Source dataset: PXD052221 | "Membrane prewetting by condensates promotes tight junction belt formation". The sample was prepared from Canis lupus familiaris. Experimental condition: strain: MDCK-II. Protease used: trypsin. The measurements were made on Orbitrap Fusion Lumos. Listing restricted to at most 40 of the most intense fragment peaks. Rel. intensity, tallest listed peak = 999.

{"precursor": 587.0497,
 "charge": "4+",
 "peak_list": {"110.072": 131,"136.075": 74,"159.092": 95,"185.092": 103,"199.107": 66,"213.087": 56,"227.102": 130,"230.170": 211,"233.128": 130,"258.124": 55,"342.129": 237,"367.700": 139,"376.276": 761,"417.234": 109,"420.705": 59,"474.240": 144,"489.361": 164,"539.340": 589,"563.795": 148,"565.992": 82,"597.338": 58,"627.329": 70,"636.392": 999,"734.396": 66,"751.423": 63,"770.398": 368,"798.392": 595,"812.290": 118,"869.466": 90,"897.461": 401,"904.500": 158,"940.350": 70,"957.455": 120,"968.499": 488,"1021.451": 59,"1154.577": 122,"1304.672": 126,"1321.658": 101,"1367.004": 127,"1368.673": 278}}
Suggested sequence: (+229.16)-HM(+15.99)FHVAWVDPEDPYK(+229.16)
Confidence in the match: almost certain, 99%
Other candidates: -
Calculated mass: 2344.1716 Da
Explained intensity: 82%
Bond coverage: 10 of 14
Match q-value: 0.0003
Residues the ladder does not order: H1-H4, P10-E11
Annotation:
y1+: 376.276
y2+: 539.340
y3+: 636.392
y4+: 751.423
b4+: 798.392
b5+: 897.461
b6+: 968.499
b7+: 1154.577
b8++: 627.329
b9+: 1368.673
y4-NH3+: 734.396
y4-NH3++: 367.700
b3-CH4SO+: 597.338
b6-CH4SO+: 904.500
b9-CH4SO+: 1304.672
a4+: 770.398
a5+: 869.466
internal-DP-CO: 185.092
internal-PE-CO: 199.107
internal-DP: 213.087
internal-PE: 227.102
internal-AW: 258.124
internal-DPE: 342.129
imm H: 110.072
imm Y: 136.075
imm W: 159.092
intact tag: 230.170